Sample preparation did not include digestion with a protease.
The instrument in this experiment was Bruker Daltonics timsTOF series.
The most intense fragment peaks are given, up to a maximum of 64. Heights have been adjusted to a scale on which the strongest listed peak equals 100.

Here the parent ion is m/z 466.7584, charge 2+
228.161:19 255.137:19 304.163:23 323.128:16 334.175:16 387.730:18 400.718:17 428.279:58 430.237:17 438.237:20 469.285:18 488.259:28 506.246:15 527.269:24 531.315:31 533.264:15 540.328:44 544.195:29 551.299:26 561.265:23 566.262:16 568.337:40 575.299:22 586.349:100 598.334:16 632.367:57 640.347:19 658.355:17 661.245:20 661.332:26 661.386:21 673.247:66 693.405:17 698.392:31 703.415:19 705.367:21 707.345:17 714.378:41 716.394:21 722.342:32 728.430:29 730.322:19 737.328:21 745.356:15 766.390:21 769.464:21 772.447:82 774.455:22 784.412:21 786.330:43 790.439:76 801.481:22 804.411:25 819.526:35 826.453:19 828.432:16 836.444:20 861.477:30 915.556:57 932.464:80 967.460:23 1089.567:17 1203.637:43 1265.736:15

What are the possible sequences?
AAGTTVKVW 99%

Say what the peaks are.
772.447 is y7-18 | 790.439 is y7 | 632.367 is y5 | 531.315 is y4 | 861.477 is y8 | 728.430 is b8 | 304.163 is y2 | 716.394 is y6-17

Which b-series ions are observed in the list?
b8.